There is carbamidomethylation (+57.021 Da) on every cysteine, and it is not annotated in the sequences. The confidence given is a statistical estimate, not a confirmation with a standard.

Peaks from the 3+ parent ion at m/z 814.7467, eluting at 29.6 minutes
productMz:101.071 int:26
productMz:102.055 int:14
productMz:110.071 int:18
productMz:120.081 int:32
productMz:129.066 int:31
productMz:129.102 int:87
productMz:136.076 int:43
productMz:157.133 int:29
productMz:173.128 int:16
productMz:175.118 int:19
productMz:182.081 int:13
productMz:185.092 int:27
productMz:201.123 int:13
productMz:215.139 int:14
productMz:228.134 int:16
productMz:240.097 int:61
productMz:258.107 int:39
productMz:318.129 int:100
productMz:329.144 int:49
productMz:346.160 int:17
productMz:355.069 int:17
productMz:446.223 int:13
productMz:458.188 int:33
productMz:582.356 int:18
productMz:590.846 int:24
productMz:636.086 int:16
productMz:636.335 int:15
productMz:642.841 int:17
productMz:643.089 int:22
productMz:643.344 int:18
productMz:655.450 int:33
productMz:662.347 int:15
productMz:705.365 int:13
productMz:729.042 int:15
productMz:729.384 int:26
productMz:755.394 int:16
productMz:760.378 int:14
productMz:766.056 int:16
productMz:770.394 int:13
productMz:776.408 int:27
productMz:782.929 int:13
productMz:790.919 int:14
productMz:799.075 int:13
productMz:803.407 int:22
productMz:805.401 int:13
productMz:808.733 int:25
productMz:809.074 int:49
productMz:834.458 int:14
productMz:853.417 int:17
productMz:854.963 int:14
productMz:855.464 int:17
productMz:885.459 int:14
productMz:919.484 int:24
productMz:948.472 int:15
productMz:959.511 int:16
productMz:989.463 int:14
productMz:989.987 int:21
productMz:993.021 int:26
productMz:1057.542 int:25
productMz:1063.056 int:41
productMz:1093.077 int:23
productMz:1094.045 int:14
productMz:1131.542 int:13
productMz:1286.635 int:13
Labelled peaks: y3 318.13, y4 446.22, y10 2+ 590.85, y13 2+ 755.39, y14 2+ 790.92, y15 2+ 854.96, y16 2+ 919.48, y17 2+ 993.02, y18 2+ 1057.54, y18 3+ 705.37, y19 2+ 1093.08, y19 3+ 729.04, b2 258.11, b3 329.14, b4 458.19, b16 2+ 948.47, b18 2+ 1063.06, b2-H2O 240.10, b17-H2O 2+ 989.99, a1 102.06, prec-H2O 3+ 808.73, prec-NH3 3+ 809.07, internal PS 185.09, imm Q 101.07, imm H 110.07, imm F 120.08, y15 2+ 13C 855.46
Proposed peptide: (+42.01)-SQAEFEKAAEEVRHLKTKPSD
Estimated probability: 99%
Other candidates: none
Modifications: acetylation on the N-terminus
Chemical formula: C105H168N30O37
Calculated monoisotopic mass: 2441.2187 Da
Explained intensity: 51%
Taxon: Homo sapiens
Residues the ladder does not order: S1-Q2, A9-E11, V12-K16, P19-D21

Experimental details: Organism(s): Homo sapiens. Frag. method: HCD.